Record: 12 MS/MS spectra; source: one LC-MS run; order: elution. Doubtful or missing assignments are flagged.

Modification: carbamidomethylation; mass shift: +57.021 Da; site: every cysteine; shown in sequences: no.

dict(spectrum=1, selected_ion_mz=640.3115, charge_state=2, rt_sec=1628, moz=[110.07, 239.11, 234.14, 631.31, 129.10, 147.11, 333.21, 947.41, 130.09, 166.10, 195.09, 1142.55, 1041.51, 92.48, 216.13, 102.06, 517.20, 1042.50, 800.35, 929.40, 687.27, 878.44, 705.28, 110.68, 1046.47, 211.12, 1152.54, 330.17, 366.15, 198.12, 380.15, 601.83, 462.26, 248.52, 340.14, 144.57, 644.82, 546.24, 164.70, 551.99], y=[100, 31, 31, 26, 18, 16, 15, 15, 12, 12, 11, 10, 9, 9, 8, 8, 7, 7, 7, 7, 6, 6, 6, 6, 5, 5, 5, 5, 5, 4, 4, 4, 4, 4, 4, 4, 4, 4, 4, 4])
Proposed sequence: KPDSEENFVSK (90%)
Identified fragments: 147.11 y1; 234.14 y2; 333.21 y3; 800.35 b7; 947.41 b8; 1046.47 b9; 129.10 y1-18; 130.09 y1-17; 216.13 y2-18; 929.40 b8-18; 631.31 precursor-18^2+; 102.06 imm E

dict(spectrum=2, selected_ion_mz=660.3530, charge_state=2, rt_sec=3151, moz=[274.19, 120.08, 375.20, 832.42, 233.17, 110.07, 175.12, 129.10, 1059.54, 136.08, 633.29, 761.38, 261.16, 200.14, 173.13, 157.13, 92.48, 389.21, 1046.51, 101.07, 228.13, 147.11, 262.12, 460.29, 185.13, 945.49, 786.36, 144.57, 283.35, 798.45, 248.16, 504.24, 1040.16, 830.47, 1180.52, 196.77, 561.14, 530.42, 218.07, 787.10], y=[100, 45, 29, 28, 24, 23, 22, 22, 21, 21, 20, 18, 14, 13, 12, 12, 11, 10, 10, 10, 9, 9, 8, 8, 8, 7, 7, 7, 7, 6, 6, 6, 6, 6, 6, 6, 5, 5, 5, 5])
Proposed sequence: LFNLAKEDDVR (99%)
Identified fragments: 175.12 y1; 274.19 y2; 389.21 y3; 504.24 y4; 633.29 y5; 761.38 y6; 832.42 y7; 945.49 y8; 1059.54 y9; 261.16 b2; 375.20 b3; 1046.51 b9; 798.45 b7-18; 233.17 a2; 157.13 int(LA-28); 185.13 int(LA); 200.14 int(AK); 228.13 int(NL); 262.12 int(FN); 120.08 imm F

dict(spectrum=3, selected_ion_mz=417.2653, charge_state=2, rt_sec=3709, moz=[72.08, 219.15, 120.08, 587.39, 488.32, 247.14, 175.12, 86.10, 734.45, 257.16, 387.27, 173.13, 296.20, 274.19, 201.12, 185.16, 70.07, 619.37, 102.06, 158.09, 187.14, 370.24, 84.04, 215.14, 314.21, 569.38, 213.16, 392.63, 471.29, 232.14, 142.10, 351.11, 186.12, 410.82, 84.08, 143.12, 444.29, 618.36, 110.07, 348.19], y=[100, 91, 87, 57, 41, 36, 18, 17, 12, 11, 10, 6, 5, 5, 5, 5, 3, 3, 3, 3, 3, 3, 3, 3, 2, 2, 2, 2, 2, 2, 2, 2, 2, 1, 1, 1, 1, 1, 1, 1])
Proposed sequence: VFVTIVR (99%)
Identified fragments: 175.12 y1; 274.19 y2; 387.27 y3; 488.32 y4; 587.39 y5; 734.45 y6; 247.14 b2; 158.09 y1-17; 257.16 y2-17; 370.24 y3-17; 471.29 y4-17; 569.38 y5-18; 219.15 a2; 173.13 int(VT-28); 185.16 int(IV-28); 187.14 int(TI-28); 201.12 int(VT); 213.16 int(IV); 215.14 int(TI); 296.20 int(VTI-18); 314.21 int(VTI); 348.19 int(FVT); 72.08 imm V; 86.10 imm L/I; 120.08 imm F

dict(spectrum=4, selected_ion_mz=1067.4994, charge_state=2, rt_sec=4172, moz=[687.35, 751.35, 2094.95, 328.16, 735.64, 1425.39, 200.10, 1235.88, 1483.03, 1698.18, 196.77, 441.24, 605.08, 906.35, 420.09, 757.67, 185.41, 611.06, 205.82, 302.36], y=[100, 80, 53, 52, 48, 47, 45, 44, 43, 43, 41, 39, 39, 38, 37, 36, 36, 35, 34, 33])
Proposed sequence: AGAQIIGVNCHFDPM[+15.9949]TCVK (60%)
Identified fragments: 751.35 y6; 200.10 b3; 328.16 b4; 441.24 b5; 687.35 y6-64

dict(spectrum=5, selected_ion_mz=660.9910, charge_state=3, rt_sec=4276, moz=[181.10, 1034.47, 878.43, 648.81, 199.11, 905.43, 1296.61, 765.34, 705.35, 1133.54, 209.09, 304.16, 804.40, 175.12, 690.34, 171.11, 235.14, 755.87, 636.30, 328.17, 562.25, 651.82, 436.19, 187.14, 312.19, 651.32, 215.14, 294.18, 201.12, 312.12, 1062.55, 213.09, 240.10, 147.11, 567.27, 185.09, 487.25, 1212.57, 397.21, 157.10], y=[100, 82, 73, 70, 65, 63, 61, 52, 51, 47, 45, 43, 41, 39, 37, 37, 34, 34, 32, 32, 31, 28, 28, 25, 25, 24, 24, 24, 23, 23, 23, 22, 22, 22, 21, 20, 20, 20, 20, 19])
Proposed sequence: EPFPTIYVESQKEEER (99%)
Identified fragments: 175.12 y1; 304.16 y2; 562.25 y4; 690.34 y5; 905.43 y7; 1034.47 y8; 1133.54 y9; 567.27 y9^2+; 1296.61 y10; 648.81 y10^2+; 705.35 y11^2+; 755.87 y12^2+; 804.40 y13^2+; 209.09 b2-18; 199.11 a2; 187.14 int(TI-28); 215.14 int(TI); 294.18 int(PTI-18); 312.19 int(PTI)

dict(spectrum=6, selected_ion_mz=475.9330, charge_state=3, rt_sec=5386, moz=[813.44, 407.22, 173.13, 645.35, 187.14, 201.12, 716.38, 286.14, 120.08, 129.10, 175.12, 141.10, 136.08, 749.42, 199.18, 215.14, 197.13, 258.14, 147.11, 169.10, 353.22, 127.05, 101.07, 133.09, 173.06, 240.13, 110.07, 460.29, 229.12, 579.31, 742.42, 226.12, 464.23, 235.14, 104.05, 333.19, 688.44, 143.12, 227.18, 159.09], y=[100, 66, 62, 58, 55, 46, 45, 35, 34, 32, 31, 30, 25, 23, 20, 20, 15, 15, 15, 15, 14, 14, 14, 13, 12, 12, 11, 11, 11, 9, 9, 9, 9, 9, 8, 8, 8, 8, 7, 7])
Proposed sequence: GDLITLPAGIYHR (99%)
Identified fragments: 175.12 y1; 645.35 y5; 716.38 y6; 813.44 y7; 407.22 y7^2+; 173.06 b2; 286.14 b3; 258.14 a3; 141.10 int(PA-28); 169.10 int(PA); 187.14 int(IT-28); 197.13 int(IT-18); 199.18 int(LI-28); 201.12 int(DL-28); 215.14 int(IT); 226.12 int(PAG); 227.18 int(LI); 229.12 int(DL); 110.07 imm H; 136.08 imm Y

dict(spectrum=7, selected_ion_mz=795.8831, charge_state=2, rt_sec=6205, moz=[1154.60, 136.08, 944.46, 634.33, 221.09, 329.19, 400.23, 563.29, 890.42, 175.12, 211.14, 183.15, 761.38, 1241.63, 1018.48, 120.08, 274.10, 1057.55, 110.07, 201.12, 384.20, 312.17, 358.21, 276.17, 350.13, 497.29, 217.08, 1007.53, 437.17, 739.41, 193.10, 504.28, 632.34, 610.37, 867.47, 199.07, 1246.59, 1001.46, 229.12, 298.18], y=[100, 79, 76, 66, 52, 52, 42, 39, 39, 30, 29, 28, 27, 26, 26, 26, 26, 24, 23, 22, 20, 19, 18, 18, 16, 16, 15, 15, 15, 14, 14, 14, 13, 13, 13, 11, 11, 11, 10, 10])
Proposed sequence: YGESPLFYAYAPGR (99%)
Identified fragments: 175.12 y1; 329.19 y3; 400.23 y4; 563.29 y5; 634.33 y6; 944.46 y8; 1057.55 y9; 1154.60 y10; 1241.63 y11; 221.09 b2; 350.13 b3; 437.17 b4; 312.17 y3-17; 193.10 a2; 183.15 int(PL-28); 199.07 int(ES-18); 211.14 int(PL); 217.08 int(ES); 274.10 int(GES); 298.18 int(SPL); 358.21 int(PLF); 120.08 imm F; 136.08 imm Y

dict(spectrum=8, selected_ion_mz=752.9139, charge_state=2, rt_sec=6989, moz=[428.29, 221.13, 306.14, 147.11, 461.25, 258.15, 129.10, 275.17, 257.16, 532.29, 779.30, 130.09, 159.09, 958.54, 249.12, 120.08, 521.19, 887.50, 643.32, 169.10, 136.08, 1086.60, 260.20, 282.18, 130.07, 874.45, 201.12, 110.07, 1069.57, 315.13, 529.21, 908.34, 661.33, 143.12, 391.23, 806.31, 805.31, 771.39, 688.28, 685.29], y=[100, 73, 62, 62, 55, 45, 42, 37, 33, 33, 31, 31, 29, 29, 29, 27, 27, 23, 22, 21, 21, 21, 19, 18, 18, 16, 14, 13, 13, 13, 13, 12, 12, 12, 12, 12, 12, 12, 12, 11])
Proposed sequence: TFGLQATNMLPALK (99%)
Identified fragments: 147.11 y1; 260.20 y2; 428.29 y4; 887.50 y8; 958.54 y9; 1086.60 y10; 249.12 b2; 306.14 b3; 129.10 y1-18; 130.09 y1-17; 1069.57 y10-17; 221.13 a2; 169.10 int(PA); 282.18 int(LPA); 120.08 imm F

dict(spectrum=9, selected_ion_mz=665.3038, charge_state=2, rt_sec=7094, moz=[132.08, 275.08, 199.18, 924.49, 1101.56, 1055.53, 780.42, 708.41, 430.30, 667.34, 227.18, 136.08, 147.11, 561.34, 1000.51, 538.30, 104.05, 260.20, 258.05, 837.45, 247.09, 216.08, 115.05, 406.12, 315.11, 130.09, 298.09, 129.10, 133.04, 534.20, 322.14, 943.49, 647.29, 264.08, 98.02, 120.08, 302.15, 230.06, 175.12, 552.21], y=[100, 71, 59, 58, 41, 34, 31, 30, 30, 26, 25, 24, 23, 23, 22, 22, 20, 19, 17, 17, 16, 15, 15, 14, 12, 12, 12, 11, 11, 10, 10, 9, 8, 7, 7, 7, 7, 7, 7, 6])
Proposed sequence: NCMSEFMGLIK (99%)
Identified fragments: 147.11 y1; 260.20 y2; 430.30 y4; 561.34 y5; 708.41 y6; 837.45 y7; 924.49 y8; 1055.53 y9; 275.08 b2; 406.12 b3; 129.10 y1-18; 130.09 y1-17; 258.05 b2-17; 247.09 a2; 199.18 int(LI-28); 227.18 int(LI); 302.15 int(MGL); 104.05 imm M; 120.08 imm F; 133.04 imm C(cam)

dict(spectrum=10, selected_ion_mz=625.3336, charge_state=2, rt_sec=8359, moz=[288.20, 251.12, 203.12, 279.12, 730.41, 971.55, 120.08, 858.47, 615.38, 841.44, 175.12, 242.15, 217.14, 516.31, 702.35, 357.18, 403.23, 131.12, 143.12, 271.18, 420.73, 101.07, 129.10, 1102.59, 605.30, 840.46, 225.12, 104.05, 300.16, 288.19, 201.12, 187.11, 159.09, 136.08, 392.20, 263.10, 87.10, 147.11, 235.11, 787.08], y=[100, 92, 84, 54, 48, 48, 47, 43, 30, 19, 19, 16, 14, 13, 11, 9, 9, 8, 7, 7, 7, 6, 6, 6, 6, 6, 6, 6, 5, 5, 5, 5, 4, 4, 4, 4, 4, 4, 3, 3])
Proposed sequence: FMLQDVLDLR (99%)
Identified fragments: 175.12 y1; 288.20 y2; 403.23 y3; 516.31 y4; 615.38 y5; 730.41 y6; 858.47 y7; 971.55 y8; 1102.59 y9; 279.12 b2; 392.20 b3; 271.18 y2-17; 840.46 y7-18; 841.44 y7-17; 420.73 y7-18^2+; 251.12 a2; 242.15 int(LQ); 357.18 int(LQD); 101.07 imm Q; 104.05 imm M; 120.08 imm F

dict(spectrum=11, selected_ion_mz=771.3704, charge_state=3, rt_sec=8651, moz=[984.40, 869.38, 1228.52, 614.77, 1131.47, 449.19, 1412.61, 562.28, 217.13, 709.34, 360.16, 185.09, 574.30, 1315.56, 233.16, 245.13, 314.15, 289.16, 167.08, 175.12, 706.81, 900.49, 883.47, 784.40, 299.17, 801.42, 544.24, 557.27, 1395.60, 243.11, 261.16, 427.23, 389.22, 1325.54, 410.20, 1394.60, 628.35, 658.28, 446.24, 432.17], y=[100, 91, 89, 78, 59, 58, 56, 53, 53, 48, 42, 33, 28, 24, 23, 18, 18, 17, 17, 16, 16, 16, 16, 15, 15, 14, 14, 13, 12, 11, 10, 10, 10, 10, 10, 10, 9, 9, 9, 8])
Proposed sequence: FLQNALGGVPSPFDCFLCNR (99%)
Identified fragments: 175.12 y1; 289.16 y2; 449.19 y3; 562.28 y4; 709.34 y5; 869.38 y6; 984.40 y7; 1131.47 y8; 1228.52 y9; 614.77 y9^2+; 1315.56 y10; 658.28 y10^2+; 1412.61 y11; 706.81 y11^2+; 261.16 b2; 389.22 b3; 574.30 b5; 801.42 b8; 900.49 b9; 432.17 y3-17; 1394.60 y11-18; 557.27 b5-17; 784.40 b8-17; 883.47 b9-17; 233.16 a2; 167.08 int(PS-18); 185.09 int(PS); 217.13 int(PF-28); 243.11 int(QN); 245.13 int(PF); 299.17 int(NAL); 314.15 int(QNA); 360.16 int(PFD); 427.23 int(LQNA); 544.24 int(PSPFD); 1395.60 y11-18 isotope

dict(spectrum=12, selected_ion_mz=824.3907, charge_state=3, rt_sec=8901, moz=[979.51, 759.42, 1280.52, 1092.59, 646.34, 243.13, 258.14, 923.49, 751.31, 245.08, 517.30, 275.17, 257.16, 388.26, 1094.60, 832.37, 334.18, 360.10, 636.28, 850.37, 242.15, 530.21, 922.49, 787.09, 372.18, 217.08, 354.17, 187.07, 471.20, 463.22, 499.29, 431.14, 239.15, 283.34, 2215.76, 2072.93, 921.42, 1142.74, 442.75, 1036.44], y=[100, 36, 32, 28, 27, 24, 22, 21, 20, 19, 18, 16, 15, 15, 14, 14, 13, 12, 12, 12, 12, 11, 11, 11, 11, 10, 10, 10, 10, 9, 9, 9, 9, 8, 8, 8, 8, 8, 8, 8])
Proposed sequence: MGQTAFDVADEDVLGYLEELQK (99%)
Identified fragments: 275.17 y2; 388.26 y3; 517.30 y4; 646.34 y5; 759.42 y6; 922.49 y7; 979.51 y8; 1092.59 y9; 636.28 b6; 751.31 b7; 850.37 b8; 921.42 b9; 1036.44 b10; 1280.52 b12; 257.16 y2-18; 258.14 y2-17; 499.29 y4-18; 471.20 b5-18; 832.37 b8-18; 187.07 int(AD); 217.08 int(DE-28); 242.15 int(LQ); 243.13 int(LE); 245.08 int(DE); 334.18 int(LGY); 354.17 int(LEE-18); 360.10 int(DED); 372.18 int(LEE); 431.14 int(ADED); 463.22 int(GYLE)

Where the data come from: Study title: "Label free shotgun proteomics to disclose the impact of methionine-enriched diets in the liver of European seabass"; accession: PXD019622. The sample originates from Dicentrarchus labrax. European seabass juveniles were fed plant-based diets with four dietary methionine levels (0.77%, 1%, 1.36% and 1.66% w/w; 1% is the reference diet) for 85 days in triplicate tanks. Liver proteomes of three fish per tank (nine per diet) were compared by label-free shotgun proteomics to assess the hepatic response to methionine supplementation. Sample details: material: liver; time: 85 days of feeding. The protease used was trypsin. For these measurements the instrument was Q Exactive.